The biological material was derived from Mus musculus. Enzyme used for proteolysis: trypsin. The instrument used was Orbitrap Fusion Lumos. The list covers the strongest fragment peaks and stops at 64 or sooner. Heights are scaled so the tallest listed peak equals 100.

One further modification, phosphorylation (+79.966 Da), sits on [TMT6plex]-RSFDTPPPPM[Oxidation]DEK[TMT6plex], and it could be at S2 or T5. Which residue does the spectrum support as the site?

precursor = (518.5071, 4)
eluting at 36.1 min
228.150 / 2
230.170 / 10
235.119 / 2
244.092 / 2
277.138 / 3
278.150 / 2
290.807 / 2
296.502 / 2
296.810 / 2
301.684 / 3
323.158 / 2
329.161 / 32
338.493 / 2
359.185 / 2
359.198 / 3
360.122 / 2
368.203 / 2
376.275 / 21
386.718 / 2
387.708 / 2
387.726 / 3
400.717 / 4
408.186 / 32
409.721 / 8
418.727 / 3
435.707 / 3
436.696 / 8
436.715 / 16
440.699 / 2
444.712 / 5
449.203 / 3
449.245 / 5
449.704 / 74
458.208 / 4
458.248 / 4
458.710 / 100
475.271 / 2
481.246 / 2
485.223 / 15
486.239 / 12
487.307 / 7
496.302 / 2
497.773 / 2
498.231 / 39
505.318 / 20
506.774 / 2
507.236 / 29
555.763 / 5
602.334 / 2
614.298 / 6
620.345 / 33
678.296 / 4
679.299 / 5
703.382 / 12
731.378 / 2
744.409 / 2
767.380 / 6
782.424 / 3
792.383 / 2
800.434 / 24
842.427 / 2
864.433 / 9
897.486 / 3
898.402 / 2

The site is S2, and the peptide is written [TMT6plex]-RS[Phospho]FDTPPPPM[Oxidation]DEK[TMT6plex]. A fit to b2++ at 277.138 and b4++ at 408.186 is obtained with S2 and not with T5.

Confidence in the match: 0.99
Assignments: 228.150 is b2-H3PO4++, 230.170 is whole tag, 277.138 is b2++, 301.684 is b3-H3PO4++, 359.198 is b4-H3PO4++, 360.122 is int PM[Oxidation]D, 376.275 is y1, 408.186 is b4++, 409.721 is b5-H3PO4++, 449.245 is y6-CH4SO++, 449.704 is b5-H2O++, 458.248 is b6-H3PO4++, 458.710 is b5++, 481.246 is y6++, 487.307 is y2-H2O, 498.231 is b6-H2O++, 505.318 is y2, 506.774 is b7-H3PO4++, 507.236 is b6++, 555.763 is b7++, 602.334 is y3-H2O, 620.345 is y3, 703.382 is y4-CH4SO, 767.380 is y4, 800.434 is y5-CH4SO, 864.433 is y5, 897.486 is y6-CH4SO, 898.402 is b5-H2O